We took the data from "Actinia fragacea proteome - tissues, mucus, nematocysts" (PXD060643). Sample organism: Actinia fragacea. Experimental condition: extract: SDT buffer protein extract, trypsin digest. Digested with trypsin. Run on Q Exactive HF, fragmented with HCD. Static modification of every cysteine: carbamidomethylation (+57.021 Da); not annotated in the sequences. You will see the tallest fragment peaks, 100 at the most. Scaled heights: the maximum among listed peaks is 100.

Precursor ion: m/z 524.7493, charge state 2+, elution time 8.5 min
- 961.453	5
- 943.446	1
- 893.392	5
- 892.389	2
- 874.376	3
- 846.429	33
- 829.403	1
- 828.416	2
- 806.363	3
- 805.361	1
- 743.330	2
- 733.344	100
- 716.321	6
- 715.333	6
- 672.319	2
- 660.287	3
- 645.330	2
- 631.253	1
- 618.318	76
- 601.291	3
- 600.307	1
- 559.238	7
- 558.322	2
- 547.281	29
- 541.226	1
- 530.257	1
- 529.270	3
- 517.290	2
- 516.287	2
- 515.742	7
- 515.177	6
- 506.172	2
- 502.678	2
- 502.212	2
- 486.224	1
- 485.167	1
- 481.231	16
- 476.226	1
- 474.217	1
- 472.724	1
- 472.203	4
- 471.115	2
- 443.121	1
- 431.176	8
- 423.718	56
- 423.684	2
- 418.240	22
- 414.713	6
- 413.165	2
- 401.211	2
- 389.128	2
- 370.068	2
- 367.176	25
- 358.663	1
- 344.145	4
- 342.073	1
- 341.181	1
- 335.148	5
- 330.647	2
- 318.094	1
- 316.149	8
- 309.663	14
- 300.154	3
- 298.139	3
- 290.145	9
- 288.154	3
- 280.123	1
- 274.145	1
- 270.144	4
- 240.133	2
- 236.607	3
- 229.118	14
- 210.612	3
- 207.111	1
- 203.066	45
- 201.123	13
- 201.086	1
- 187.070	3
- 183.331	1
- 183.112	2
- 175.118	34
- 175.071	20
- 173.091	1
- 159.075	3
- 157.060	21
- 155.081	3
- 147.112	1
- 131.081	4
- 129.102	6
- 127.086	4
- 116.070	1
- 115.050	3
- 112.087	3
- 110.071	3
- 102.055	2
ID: SDLDAEKDR (firm, 99%)
Mods: none
Molecular formula: C41H69N13O19
Precursor mass error: +0.7 ppm
From protein: Major antigen-like (LOC116302485, A0A6P8ILG1)
Measured neutral mass: 1047.484 Da
Peak identities: {"175.118": "y1", "290.145": "y2", "418.240": "y3", "547.281": "y4", "274.145": "y4^2+", "618.318": "y5", "309.663": "y5^2+", "733.344": "y6", "367.176": "y6^2+", "846.429": "y7", "423.718": "y7^2+", "961.453": "y8", "481.231": "y8^2+", "203.066": "b2", "316.149": "b3", "431.176": "b4", "502.212": "b5", "631.253": "b6", "874.376": "b8", "401.211": "y3-NH3", "529.270": "y4-H2O", "530.257": "y4-NH3", "600.307": "y5-H2O", "601.291": "y5-NH3", "715.333": "y6-H2O", "716.321": "y6-NH3", "358.663": "y6-NH3^2+", "828.416": "y7-H2O", "829.403": "y7-NH3", "414.713": "y7-H2O^2+", "943.446": "y8-H2O", "298.139": "b3-H2O", "413.165": "b4-H2O", "175.071": "a2", "288.154": "a3", "474.217": "a5", "515.742": "precursor-H2O^2+", "159.075": "int. DA-CO", "173.091": "int. AE-CO", "187.070": "int. DA", "201.086": "int. AE", "201.123": "int. DL-CO", "229.118": "int. DL", "300.154": "int. LDA", "344.145": "int. DLD", "102.055": "immonium E", "112.087": "immonium R-NH3"}